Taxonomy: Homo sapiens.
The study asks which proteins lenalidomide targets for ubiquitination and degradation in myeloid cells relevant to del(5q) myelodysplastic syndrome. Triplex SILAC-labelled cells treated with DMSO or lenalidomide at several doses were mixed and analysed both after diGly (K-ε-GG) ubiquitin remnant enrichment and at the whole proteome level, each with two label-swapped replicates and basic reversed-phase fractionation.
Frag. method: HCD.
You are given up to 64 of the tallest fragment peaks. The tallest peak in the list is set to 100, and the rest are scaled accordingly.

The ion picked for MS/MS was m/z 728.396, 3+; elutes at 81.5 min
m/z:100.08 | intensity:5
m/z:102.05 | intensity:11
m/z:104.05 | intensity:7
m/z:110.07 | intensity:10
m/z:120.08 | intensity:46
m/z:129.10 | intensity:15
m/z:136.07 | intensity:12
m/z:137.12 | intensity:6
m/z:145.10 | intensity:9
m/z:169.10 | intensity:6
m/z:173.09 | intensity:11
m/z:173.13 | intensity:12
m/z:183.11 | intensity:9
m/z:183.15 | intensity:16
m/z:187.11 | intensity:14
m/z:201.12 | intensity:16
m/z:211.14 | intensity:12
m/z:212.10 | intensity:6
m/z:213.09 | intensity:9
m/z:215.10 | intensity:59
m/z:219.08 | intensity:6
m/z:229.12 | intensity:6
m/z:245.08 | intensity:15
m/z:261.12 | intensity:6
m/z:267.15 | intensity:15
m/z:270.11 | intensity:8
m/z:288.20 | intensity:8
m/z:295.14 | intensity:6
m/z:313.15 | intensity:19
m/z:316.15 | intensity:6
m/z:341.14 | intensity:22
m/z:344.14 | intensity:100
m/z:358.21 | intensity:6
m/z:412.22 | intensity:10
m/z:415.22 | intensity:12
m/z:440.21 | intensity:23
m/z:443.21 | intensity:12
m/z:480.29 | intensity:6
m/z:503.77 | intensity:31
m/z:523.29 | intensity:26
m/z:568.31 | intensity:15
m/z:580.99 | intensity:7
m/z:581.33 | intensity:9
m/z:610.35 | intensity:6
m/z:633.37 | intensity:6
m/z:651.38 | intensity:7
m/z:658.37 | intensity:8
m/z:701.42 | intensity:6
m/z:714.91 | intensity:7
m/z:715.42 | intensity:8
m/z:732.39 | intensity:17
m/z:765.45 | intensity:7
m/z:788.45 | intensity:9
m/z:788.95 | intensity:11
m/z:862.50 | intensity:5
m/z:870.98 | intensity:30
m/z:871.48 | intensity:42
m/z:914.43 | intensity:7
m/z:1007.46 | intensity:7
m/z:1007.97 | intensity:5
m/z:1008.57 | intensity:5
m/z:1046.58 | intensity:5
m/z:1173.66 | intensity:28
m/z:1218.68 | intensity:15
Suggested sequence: VDEVPDGAVKPPTNKLPIFF 90%
PTMs: none
Formula: C103H159N23O29
Monoisotopic mass: 2182.1674 Da
Intensity explained: 54%
Cleavages seen: 7 of 19
Source protein: PC4 and SFRS1-interacting protein (PSIP1, O75475)
Position in protein: 25-44
Order not fixed by the main ion series: V1-D2, P5-V9, P11-L16, P17-I18
Ion assignments:
313.15 → y2 +FF
523.29 → y4 +PI
1173.66 → y10
651.38 → y11 2+ +K
870.98 → y16 2+
215.10 → b2 +VD
344.14 → b3 +E
443.21 → b4 +V
295.14 → y2-H2O
187.11 → a2
316.15 → a3
415.22 → a4
270.11 → internal-PDG
341.14 → internal-PDGA
358.21 → internal-PIF
440.21 → internal-PDGAV
568.31 → internal-PDGAVK
102.05 → imm. E
120.08 → imm. F
871.48 → y16 2+ iso1